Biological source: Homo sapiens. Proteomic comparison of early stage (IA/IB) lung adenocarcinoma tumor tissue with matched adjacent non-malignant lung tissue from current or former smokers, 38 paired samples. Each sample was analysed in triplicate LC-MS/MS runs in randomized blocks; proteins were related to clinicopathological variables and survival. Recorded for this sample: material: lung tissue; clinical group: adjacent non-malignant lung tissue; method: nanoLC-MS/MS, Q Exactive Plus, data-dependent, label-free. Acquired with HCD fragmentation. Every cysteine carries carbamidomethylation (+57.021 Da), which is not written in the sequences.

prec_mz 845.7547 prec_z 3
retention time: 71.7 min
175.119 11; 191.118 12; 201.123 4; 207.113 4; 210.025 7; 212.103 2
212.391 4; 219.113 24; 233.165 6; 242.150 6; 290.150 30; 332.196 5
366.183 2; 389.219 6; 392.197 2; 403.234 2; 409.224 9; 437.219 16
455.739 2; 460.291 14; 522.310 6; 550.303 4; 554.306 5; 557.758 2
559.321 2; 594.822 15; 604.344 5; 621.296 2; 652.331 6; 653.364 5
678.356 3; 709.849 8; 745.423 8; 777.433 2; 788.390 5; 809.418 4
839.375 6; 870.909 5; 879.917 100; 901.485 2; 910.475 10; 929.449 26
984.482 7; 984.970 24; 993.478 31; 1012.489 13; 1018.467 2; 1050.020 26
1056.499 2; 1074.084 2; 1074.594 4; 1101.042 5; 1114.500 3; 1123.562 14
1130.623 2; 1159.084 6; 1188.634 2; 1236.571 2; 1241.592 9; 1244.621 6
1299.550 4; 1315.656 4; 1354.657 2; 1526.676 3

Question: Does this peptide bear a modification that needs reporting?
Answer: Negative.

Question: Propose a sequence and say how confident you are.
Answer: AFAFIQVPQDDDARTDAVDSVVR [0.99]

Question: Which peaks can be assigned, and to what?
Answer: [(175.12, "y1"), (460.29, "y4"), (745.42, "y7"), (1188.63, "y11"), (594.82, "y11^2"), (652.33, "y12^2"), (709.85, "y13^2"), (879.92, "y16^2"), (929.45, "y17^2"), (993.48, "y18^2"), (1050.02, "y19^2"), (1123.56, "y20^2"), (1159.08, "y21^2"), (219.11, "b2"), (290.15, "b3"), (437.22, "b4"), (550.30, "b5"), (678.36, "b6"), (777.43, "b7"), (870.91, "y16-18^2"), (984.48, "y18-18^2"), (984.97, "y18-17^2"), (191.12, "a2"), (409.22, "a4"), (522.31, "a5"), (242.15, "IQ internal"), (332.20, "AFI internal"), (366.18, "FAF internal"), (389.22, "FIQ internal")]

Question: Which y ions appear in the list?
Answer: y1, y4, y7, y11, y12, y13, y16, y17, y18, y19, y20 and y21.

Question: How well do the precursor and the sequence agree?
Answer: Theoretical m/z 845.7540; mass error +0.8 ppm.

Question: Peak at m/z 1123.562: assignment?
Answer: The signal at m/z 1123.562 is annotated y20^2: the last 20 residues (FIQVPQDDDARTDAVDSVVR), charge 2+.